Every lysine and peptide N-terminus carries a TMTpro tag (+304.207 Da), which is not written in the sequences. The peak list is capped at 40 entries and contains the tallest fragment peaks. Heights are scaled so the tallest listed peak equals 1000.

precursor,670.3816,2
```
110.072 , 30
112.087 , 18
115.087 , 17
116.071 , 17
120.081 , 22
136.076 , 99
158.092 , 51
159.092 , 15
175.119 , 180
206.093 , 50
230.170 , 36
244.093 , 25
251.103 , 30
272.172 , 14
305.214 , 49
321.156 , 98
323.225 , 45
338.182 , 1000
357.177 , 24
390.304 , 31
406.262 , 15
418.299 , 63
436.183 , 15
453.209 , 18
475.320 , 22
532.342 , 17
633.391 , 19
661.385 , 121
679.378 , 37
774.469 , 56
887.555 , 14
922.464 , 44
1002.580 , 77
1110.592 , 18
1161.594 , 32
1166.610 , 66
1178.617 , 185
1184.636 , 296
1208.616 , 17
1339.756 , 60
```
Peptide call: LGGEILDYR 99%
Calculated monoisotopic mass: 1338.7468 Da; Precursor mass error: +1.4 ppm; Explained intensity: 70%; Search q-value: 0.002; Taxon: Homo sapiens; Precursor neutral mass: 1338.749 Da
Peak labels:
112.087: immonium R-NH3
136.076: immonium Y
158.092: y1-NH3
175.119: y1
244.093: internal-GGE
305.214: whole tag
321.156: y2-NH3
338.182: y2
357.177: internal-GGEI
390.304: a1
418.299: b1
436.183: y3-NH3
453.209: y3
475.320: b2
532.342: b3
633.391: a4
661.385: b4
679.378: y5
774.469: b5
887.555: b6
922.464: y8
1002.580: b7
1339.756: prec

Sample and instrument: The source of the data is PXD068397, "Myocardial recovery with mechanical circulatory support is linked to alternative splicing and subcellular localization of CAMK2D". The biological material was derived from Homo sapiens. Digestion was done with trypsin. Analysis was carried out on Q Exactive HF-X. These are deconvoluted peaks, so an ion of higher charge, the precursor included, can appear at its 1+ m/z.